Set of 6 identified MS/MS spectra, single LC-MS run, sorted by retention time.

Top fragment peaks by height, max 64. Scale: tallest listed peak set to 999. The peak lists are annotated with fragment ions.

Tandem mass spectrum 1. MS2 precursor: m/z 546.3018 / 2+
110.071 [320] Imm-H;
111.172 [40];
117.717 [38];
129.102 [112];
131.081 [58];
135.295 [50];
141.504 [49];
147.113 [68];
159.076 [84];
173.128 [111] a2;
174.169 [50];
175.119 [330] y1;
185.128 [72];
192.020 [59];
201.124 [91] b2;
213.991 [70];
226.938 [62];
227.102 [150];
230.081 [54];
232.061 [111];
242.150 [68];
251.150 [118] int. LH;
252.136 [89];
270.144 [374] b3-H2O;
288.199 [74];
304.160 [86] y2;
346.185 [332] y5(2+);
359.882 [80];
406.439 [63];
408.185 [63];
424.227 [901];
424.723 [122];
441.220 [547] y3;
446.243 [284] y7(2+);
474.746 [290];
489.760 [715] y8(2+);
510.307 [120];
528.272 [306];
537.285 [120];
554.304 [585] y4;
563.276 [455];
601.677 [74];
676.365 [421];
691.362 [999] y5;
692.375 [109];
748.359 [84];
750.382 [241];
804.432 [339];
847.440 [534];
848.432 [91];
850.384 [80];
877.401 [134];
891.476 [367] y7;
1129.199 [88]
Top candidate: LSSLHLHER, probability 0.99

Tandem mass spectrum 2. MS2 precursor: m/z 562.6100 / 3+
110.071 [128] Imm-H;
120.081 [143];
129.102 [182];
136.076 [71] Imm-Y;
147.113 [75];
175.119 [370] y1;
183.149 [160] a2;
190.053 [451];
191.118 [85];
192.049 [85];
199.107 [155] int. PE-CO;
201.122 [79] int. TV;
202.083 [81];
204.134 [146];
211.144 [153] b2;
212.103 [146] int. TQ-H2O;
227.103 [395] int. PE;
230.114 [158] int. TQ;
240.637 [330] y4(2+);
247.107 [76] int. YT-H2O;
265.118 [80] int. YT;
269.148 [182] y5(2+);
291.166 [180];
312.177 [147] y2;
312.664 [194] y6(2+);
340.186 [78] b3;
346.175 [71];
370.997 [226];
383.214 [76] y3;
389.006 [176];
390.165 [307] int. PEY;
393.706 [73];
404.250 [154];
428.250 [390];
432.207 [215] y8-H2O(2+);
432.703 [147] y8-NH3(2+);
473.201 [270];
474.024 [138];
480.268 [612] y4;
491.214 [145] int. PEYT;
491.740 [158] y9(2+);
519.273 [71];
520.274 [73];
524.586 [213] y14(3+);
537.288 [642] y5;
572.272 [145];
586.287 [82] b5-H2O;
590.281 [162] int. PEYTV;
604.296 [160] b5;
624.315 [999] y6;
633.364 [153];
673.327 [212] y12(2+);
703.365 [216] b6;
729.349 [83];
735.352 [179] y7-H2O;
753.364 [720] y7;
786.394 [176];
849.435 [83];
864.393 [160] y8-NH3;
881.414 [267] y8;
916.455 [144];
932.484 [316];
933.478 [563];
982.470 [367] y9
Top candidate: LPEYTVTQESGPAHR with an M+1 precursor, probability 0.90

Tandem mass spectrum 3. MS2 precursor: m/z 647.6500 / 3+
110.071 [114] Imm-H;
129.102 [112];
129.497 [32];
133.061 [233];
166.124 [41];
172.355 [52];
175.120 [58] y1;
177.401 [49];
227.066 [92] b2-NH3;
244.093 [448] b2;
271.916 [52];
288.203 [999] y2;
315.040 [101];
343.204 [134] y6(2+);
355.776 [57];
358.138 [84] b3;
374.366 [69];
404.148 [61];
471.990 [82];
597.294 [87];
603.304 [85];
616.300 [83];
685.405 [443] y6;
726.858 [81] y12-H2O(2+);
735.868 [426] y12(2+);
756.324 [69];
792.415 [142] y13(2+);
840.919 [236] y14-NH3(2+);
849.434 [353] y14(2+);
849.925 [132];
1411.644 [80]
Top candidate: DQNIEDHFEKPGKDIR, probability 0.90

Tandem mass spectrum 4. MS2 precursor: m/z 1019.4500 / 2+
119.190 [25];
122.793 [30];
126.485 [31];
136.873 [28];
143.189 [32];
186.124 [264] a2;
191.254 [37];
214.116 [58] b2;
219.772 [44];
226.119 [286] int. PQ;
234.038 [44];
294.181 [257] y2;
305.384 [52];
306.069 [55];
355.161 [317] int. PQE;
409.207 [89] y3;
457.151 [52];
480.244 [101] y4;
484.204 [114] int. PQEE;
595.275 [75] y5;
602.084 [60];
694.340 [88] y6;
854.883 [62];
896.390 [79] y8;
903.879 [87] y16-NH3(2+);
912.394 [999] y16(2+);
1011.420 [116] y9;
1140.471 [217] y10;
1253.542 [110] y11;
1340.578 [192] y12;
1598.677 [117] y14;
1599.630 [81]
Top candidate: NVPQEESLEDSDVDADFK with an M+1 precursor, probability 0.90

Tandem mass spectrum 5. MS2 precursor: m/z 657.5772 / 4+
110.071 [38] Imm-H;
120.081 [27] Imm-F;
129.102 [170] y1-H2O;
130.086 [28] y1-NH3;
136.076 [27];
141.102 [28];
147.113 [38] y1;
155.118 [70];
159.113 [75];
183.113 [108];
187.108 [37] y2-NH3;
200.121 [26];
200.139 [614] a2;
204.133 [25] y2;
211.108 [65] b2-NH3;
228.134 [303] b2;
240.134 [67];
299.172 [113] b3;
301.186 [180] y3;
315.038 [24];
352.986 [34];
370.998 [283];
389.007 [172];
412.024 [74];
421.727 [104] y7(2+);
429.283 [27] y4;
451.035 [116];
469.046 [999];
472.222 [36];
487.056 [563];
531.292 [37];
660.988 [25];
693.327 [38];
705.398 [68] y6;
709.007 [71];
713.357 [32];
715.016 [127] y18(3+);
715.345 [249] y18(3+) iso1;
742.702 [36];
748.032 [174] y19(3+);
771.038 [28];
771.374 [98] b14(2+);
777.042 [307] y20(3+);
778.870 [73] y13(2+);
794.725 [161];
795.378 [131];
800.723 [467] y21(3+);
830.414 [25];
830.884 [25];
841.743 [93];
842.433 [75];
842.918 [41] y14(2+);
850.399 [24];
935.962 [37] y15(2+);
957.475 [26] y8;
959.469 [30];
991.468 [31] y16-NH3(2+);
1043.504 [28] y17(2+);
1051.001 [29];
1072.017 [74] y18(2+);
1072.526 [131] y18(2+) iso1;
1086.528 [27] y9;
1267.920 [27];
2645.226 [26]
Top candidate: NLASVGSQWKDQNIEDHFEKPGK, probability 0.99

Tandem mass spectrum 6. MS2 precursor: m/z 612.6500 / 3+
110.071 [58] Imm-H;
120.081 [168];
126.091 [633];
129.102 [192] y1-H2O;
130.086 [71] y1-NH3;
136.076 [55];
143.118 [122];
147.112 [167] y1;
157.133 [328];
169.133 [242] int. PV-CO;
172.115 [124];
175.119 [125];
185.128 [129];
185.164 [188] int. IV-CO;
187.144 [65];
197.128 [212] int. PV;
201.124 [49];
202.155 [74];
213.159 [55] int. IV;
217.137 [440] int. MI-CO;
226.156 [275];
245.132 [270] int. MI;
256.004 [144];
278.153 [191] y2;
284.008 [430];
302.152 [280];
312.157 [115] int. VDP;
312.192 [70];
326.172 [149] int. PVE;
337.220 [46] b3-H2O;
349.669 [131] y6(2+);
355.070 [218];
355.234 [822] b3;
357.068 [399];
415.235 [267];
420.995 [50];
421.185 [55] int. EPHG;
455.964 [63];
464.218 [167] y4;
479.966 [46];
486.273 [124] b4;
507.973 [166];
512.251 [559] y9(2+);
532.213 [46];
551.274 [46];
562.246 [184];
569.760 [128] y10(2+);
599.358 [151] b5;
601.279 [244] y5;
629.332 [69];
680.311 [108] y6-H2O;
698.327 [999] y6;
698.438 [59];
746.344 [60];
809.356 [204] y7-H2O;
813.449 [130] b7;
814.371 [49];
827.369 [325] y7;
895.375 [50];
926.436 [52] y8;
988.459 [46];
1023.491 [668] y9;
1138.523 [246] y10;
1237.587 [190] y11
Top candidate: (ac)-ALKMIVDPVEPHGEMK, probability 0.99

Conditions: Taxon: Homo sapiens. The proteins had been digested by trypsin. Spectra were acquired by HCD fragmentation.